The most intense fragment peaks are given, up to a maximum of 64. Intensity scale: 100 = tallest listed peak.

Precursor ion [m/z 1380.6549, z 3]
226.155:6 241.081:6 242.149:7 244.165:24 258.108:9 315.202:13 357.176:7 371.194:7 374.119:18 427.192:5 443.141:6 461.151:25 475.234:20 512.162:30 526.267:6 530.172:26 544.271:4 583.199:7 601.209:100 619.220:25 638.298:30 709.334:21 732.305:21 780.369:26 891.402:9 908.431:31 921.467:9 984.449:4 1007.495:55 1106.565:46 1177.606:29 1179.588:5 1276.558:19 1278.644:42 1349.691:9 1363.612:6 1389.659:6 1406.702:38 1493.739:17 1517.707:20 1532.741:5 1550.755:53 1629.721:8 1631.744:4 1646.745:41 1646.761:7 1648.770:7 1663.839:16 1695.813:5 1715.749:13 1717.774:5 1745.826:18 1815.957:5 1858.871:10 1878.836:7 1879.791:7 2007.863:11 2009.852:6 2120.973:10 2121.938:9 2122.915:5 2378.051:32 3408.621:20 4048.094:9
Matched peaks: 226.16 is y2-18; 241.08 is b2-18; 242.15 is internal LQ; 244.17 is y2; 258.11 is internal QE; 315.20 is y3; 357.18 is internal QEV; 371.19 is internal ELQ; 374.12 is b3; 443.14 is b4-18; 461.15 is b4; 475.23 is y4; 530.17 is b5-18; 601.21 is b6-18; 619.22 is b6; 638.30 is y5; 709.33 is y6; 732.31 is b7; 780.37 is y7; 891.40 is y8-17; 908.43 is y8; 1007.50 is y9; 1106.57 is y10; 1177.61 is y11; 1278.64 is y12; 1349.69 is y13; 1389.66 is y14-17; 1406.70 is y14; 1493.74 is y15; 1517.71 is b28^2; 1532.74 is y16-18; 1550.76 is y16; 1663.84 is y17; 1695.81 is y31-18^2; 1715.75 is b15; 1878.84 is b16; 2007.86 is b17; 2120.97 is b18; 2378.05 is b20; 3408.62 is y31
Peptide: [Acetyl]-SEDSSALPWSINRDDYELQEVIGSGATAVVQAAYC[Carbamidomethyl]APK
ID confidence: very high, 99%
Modifications: acetylation on the N-terminus and carbamidomethylation on C35; Formula: C179H275N47O64S; Cleavages seen: 25 of 37; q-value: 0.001; Protein match: Serine/threonine-protein kinase OSR1 (Oxsr1, A0A8C2QJ34); Location: 2-39; Measured neutral mass: 4138.943 Da; Residues whose order the peaks leave open: S1-D3, S5-A6, P8-D15, Q19-E20, P37-K38

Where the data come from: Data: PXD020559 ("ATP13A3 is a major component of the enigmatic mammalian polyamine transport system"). In terms of species, the sample is from Cricetulus griseus. Conditions of this sample: strain: CHO cells; material: cells; extract: membrane fraction. Digestion enzyme: trypsin. The peptides were measured on Q Exactive HF. Peaks come from MaxQuant's processed lists, in which most multiply charged fragments are given as 1+.